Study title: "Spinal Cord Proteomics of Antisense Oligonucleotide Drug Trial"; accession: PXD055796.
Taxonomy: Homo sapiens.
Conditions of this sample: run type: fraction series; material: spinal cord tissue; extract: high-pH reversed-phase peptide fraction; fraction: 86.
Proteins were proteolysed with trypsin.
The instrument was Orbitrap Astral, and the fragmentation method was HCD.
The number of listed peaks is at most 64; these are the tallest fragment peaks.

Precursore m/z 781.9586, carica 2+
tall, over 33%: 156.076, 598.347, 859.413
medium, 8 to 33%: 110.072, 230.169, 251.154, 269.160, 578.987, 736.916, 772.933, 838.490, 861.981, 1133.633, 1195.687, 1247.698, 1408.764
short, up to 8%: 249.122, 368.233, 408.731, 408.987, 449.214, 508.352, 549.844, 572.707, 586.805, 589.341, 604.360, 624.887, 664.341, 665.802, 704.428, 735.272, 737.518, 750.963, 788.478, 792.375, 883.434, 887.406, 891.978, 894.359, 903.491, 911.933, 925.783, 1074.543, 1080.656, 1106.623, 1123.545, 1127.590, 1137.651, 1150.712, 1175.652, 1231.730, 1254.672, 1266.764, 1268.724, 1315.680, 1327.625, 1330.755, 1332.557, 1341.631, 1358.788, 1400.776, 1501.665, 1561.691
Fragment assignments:
ion	m/z
y1	156.076
y2	269.160
y3	368.233
b1	737.518
b4	1080.656
b5	1195.687
b5++	598.347
b7++	704.428
b5-H2O++	589.341
imm(H)	110.072
Call: [+304.2071]-K[+304.2071]TQNDVLH
Certainty: highly likely
Mods: a TMTpro tag on the N-terminus and a TMTpro tag on K1; Calculated monoisotopic mass: 1561.9073 Da; Share of listed intensity explained: 39%; Backbone bonds with an ion: 5 of 7; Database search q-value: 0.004; Source protein: Radixin (RDX, P35241); Location: 544-551; Protein's organism: Homo sapiens; Observed mass: 1561.903 Da